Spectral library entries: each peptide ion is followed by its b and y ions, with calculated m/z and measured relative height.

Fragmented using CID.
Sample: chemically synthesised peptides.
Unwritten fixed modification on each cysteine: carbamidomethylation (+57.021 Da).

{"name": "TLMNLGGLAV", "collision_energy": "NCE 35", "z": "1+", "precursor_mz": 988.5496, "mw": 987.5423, "MZ": [359.23,529.33,573.31,630.33,643.38,687.35,774.42,800.43,871.47], "rel": [2,10,17,5,12,7,15,71,100], "label": ["y(4)","y(6)","b(5)","b(6)","y(7)","b(7)","y(8)","b(8)","b(9)"]}

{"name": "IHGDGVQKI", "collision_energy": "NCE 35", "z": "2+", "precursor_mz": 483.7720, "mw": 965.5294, "MZ": [240.61,251.15,260.20,308.17,354.18,388.26,418.22,423.20,427.23,544.35,579.29,659.37,707.35,716.39,835.44], "rel": [5,48,9,2,2,4,24,6,100,12,13,3,28,76,8], "label": ["b(5) 2+","b(2)","y(2)","b(3)","b(7) 2+","y(3)","b(8) 2+","b(4)","y(8) 2+","y(5)","b(6)","y(6)","b(7)","y(7)","b(8)"]}

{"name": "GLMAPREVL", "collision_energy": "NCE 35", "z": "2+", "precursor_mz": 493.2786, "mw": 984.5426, "MZ": [171.11,231.17,302.15,342.71,360.21,373.19,378.20,408.23,427.73,464.77,516.31,613.37,626.34,684.40,755.39,815.44,854.46], "rel": [4,2,22,4,3,37,3,59,100,7,1,78,2,46,3,14,25], "label": ["b(2)","y(2)","b(3)","y(6) 2+","y(3)","b(4)","b(7) 2+","y(7) 2+","b(8) 2+","y(8) 2+","y(4)","y(5)","b(6)","y(6)","b(7)","y(7)","b(8)"]}

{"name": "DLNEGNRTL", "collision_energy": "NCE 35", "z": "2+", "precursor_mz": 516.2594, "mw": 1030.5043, "MZ": [229.12,233.15,343.16,345.18,389.25,400.19,402.20,450.71,472.20,503.29,529.23,560.32,643.27,689.36,799.37,803.40,900.42], "rel": [3,6,8,100,5,2,3,27,21,4,1,49,2,32,12,2,5], "label": ["b(2)","y(2)","b(3)","y(6) 2+","y(3)","b(7) 2+","y(7) 2+","b(8) 2+","b(4)","y(4)","b(5)","y(5)","b(6)","y(6)","b(7)","y(7)","b(8)"]}

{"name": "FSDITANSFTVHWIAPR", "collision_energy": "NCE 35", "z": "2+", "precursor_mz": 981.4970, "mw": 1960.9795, "MZ": [343.21,350.13,456.29,463.22,564.27,607.33,635.30,642.37,660.81,664.35,699.87,749.35,750.39,779.43,806.93,836.38,845.91,864.45,878.50,894.44,907.96,1084.49,1126.62,1183.56,1213.65,1320.62,1327.69,1398.73,1499.78,1506.70,1619.79,1690.82,1787.88], "rel": [26,6,18,2,4,3,3,63,1,5,9,5,32,100,42,6,26,17,26,11,10,3,31,5,38,37,46,28,23,21,40,22,1], "label": ["y(3)","b(3)","y(4)","b(4)","b(5)","y(10) 2+","b(6)","y(5)","b(12) 2+","y(11) 2+","y(12) 2+","b(7)","y(13) 2+","y(6)","y(14) 2+","b(8)","b(15) 2+","y(15) 2+","y(7)","b(16) 2+","y(16) 2+","b(10)","y(9)","b(11)","y(10)","b(12)","y(11)","y(12)","y(13)","b(13)","b(14)","b(15)","b(16)"]}

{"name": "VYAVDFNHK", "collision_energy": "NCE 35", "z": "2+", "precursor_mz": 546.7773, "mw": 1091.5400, "MZ": [263.14,284.17,330.66,334.18,380.19,398.21,415.71,433.24,473.72,497.24,660.31,695.34,759.38,830.42,946.44,993.48], "rel": [43,4,2,34,3,5,43,7,2,48,49,2,40,100,5,4], "label": ["b(2)","y(2)","y(5) 2+","b(3)","y(6) 2+","y(3)","y(7) 2+","b(4)","b(8) 2+","y(8) 2+","y(5)","b(6)","y(6)","y(7)","b(8)","y(8)"]}

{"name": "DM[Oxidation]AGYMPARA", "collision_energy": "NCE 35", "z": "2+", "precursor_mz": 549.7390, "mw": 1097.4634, "MZ": [246.16,263.07,317.19,334.11,383.19,391.13,414.25,418.71,492.23,505.22,545.29,554.19,685.23,708.35,765.37,782.28,836.41,853.32,1009.42], "rel": [7,17,3,20,2,11,100,3,24,72,23,2,56,22,37,2,41,3,2], "label": ["y(2)","b(2)","y(3)","b(3)","y(7) 2+","b(4)","y(4)","y(8) 2+","y(9) 2+","b(9) 2+","y(5)","b(5)","b(6)","y(6)","y(7)","b(7)","y(8)","b(8)","b(9)"]}

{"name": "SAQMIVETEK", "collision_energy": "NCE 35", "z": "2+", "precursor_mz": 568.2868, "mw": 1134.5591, "MZ": [276.16,287.14,359.70,377.20,418.18,425.22,489.25,506.25,524.77,531.26,605.31,630.33,718.40,759.37,849.44,860.42,977.50,989.46], "rel": [5,19,2,26,28,1,88,58,5,57,100,36,63,19,76,7,16,6], "label": ["y(2)","b(3)","y(6) 2+","y(3)","b(4)","y(7) 2+","y(8) 2+","y(4)","y(9) 2+","b(5)","y(5)","b(6)","y(6)","b(7)","y(7)","b(8)","y(8)","b(9)"]}